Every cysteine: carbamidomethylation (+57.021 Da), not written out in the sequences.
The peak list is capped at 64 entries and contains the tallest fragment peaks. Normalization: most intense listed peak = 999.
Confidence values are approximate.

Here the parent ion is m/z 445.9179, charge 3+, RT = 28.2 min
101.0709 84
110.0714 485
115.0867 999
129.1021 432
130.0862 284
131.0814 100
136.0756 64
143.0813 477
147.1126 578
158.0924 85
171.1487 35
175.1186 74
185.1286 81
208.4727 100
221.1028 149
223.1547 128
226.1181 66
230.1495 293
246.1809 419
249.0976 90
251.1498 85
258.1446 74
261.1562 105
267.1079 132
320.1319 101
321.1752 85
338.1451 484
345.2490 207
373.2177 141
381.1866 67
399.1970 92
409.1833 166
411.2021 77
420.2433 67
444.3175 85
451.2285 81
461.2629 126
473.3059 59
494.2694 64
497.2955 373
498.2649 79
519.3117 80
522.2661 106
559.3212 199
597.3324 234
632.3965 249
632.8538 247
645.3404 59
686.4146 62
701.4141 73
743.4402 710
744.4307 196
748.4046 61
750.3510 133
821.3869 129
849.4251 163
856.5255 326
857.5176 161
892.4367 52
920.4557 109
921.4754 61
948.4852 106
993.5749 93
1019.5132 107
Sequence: AAAEHIGNQVVVK
Match confidence: 0.99
Modified residues: none
Error: +0.9 ppm
Intensity explained: 64%
Backbone bonds with an ion: 10 of 12
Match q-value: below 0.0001
Precursor neutral mass: 1334.732 Da
Order taken from the database: A3-E4, N8-Q9
What each peak is:
115.0867	a2+
743.4402	y7+
147.1126	y1+
110.0714	H immonium
338.1451	int. AEH
143.0813	b2+
129.1021	y1-H2O+
246.1809	y2+
497.2955	y9++
856.5255	y8+
130.0862	y1-NH3+
632.8538	y12++
597.3324	y11++
345.2490	y3+
409.1833	int. AAEH
267.1079	int. EH
223.1547	int. HI-CO
993.5749	y9+
399.1970	int. GNQV
249.0976	int. EH-H2O
251.1498	int. HI
444.3175	y4+
101.0709	Q immonium
451.2285	int. AEHI
686.4146	y6+

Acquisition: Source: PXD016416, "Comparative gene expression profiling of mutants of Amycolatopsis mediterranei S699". Origin (species): Amycolatopsis mediterranei S699. Sample conditions: material: cells. Enzyme: trypsin. Data acquired on Q Exactive.